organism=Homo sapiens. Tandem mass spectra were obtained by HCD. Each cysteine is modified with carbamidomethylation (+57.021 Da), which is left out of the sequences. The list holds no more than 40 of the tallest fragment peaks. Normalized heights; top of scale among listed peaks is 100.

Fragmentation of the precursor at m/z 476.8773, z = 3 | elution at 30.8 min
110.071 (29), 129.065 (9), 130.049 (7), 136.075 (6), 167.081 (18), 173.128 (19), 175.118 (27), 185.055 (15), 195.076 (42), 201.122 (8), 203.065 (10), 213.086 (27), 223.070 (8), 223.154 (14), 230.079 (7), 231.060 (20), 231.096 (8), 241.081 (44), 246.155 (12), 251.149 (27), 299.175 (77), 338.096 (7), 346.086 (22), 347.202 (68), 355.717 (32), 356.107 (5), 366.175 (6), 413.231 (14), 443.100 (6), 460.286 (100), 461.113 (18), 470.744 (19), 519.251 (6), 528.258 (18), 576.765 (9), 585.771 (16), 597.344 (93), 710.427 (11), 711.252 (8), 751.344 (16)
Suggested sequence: EEDDDDIHITAR
Match probability: 0.99
Calculated mass: 1427.6165 Da
Intensity explained: 78%
Cleavages seen: 10 of 11
What each peak is: 175.118: y1, 246.155: y2, 347.202: y3, 460.286: y4, 597.344: y5, 299.175: y5++, 710.427: y6, 355.717: y6++, 413.231: y7++, 470.744: y8++, 528.258: y9++, 585.771: y10++, 519.251: y9-H2O++, 576.765: y10-H2O++, 241.081: b2-H2O, 356.107: b3-H2O, 231.096: a2, 203.065: DD-CO internal, 223.154: IH-CO internal, 231.060: DD internal, 251.149: IH internal, 346.086: DDD internal, 366.175: DIH internal, 461.113: DDDD internal, 110.071: immonium H